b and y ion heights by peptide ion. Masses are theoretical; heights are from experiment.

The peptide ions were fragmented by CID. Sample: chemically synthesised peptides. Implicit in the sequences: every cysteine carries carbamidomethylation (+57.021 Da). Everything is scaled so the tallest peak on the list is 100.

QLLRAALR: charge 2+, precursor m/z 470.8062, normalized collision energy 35
(175.119,61) "y1";(215.642,7) "y4(2+)"
(242.150,10) "b2";(288.203,10) "y2"
(293.693,2) "y5(2+)";(350.235,10) "y6(2+)"
(355.234,5) "b3";(359.240,17) "y3"
(383.750,2) "b7(2+)";(406.777,10) "y7(2+)"
(430.277,56) "y4";(511.335,7) "b4"
(582.372,2) "b5";(586.378,2) "y5"
(653.409,15) "b6";(699.462,7) "y6"
(766.493,100) "b7"

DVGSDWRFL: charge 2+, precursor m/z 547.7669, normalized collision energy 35
(215.103,19) "b2";(272.124,5) "b3"
(279.170,5) "y2";(359.156,7) "b4"
(408.685,2) "b7(2+)";(412.208,1) "y6(2+)"
(435.271,10) "y3";(440.719,21) "y7(2+)"
(474.183,10) "b5";(482.220,10) "b8(2+)"
(490.253,6) "y8(2+)";(621.351,19) "y4"
(660.262,6) "b6";(736.378,21) "y5"
(816.363,10) "b7";(823.410,9) "y6"
(880.431,100) "y7";(963.432,6) "b8"

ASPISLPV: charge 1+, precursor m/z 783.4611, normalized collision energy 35
(256.129,4) "b3";(369.213,9) "b4"
(456.245,7) "b5";(569.329,100) "b6"
(666.382,12) "b7"

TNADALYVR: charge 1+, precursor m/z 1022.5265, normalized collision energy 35
(402.162,2) "b4";(437.251,2) "y3"
(550.335,2) "y4";(586.283,3) "b6"
(621.372,100) "y5";(736.399,2) "y6"
(749.346,3) "b7";(807.436,2) "y7"
(848.415,1) "b8"

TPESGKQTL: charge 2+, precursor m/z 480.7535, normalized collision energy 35
(199.108,19) "b2";(233.150,12) "y2"
(328.150,13) "b3";(361.208,3) "y3"
(364.682,6) "b7(2+)";(381.703,2) "y7(2+)"
(415.182,47) "b4";(430.230,100) "y8(2+)"
(472.204,46) "b5";(489.303,6) "y4"
(546.325,18) "y5";(600.299,9) "b6"
(633.357,35) "y6";(728.357,13) "b7"
(762.399,26) "y7";(829.405,10) "b8"
(859.452,3) "y8"

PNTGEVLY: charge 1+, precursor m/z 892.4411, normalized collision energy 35
(295.165,6) "y2";(313.151,17) "b3"
(370.172,6) "b4";(394.234,1) "y3"
(499.215,49) "b5";(580.298,41) "y5"
(598.283,86) "b6";(681.345,9) "y6"
(711.367,100) "b7";(795.388,2) "y7"

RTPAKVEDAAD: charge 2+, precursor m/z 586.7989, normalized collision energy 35
(205.082,8) "y2";(258.156,38) "b2"
(327.208,2) "b6(2+)";(374.180,1) "y7(2+)"
(391.146,12) "y4";(391.730,38) "b7(2+)"
(426.246,73) "b4";(449.243,81) "b8(2+)"
(458.225,5) "y9(2+)";(484.762,75) "b9(2+)"
(508.748,9) "y10(2+)";(520.189,100) "y5"
(554.341,50) "b5";(619.257,4) "y6"
(653.409,45) "b6";(747.352,4) "y7"
(782.452,44) "b7";(897.479,24) "b8"
(915.442,8) "y9";(968.516,5) "b9"
(1016.490,4) "y10"